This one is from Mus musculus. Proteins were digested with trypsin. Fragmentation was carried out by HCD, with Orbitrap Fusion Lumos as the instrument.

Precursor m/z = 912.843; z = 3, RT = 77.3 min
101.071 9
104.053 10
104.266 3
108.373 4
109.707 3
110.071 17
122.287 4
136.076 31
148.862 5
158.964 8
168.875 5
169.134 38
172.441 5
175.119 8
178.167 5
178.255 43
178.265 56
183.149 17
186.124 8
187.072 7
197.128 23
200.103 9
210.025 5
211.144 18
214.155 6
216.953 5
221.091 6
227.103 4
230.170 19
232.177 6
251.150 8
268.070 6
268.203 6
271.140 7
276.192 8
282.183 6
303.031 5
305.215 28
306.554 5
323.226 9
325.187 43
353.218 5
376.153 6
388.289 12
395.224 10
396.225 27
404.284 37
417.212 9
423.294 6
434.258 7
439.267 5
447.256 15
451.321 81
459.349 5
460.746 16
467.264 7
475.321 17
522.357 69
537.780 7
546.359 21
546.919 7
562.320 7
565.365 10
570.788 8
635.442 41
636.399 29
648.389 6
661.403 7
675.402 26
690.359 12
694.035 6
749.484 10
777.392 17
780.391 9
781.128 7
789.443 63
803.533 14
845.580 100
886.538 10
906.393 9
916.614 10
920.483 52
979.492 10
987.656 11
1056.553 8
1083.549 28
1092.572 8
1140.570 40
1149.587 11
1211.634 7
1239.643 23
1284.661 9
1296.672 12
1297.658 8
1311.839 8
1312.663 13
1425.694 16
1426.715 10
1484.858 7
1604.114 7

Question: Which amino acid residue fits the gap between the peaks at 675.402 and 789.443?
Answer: The spacing of 114.041 matches asparagine (N), whose residue mass is 114.043.

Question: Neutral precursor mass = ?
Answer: Applying (m/z − 1.00728) × 3 yields 2735.507 Da.

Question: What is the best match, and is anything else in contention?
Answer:
- (tmtpro)-VAAENMYGVGEPVQAAPIIAK(tmtpro), probability 0.90

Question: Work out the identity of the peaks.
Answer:
imm. Q: 101.071
imm. M: 104.053
imm. Y: 136.076
PV-CO internal: 169.134
PI-CO internal: 183.149
GE internal: 187.072
PV internal: 197.128
QA internal: 200.103
PI internal: 211.144
YG internal: 221.091
EP internal: 227.103
QAA internal: 271.140
API internal: 282.183
whole tag: 305.215
PVQ internal: 325.187
AAPI internal: 353.218
PVQA internal: 396.225
b1+: 404.284
y5++: 423.294
y1+: 451.321
PVQAA internal: 467.264
b2+: 475.321
y2+: 522.357
b3+: 546.359
y3+: 635.442
b4+: 675.402
b5+: 789.443
y5+: 845.580
y6+: 916.614
b6+: 920.483
y7+: 987.656
b7+: 1083.549
b8+: 1140.570
b9+: 1239.643
b10+: 1296.672
y10+: 1311.839
b11+: 1425.694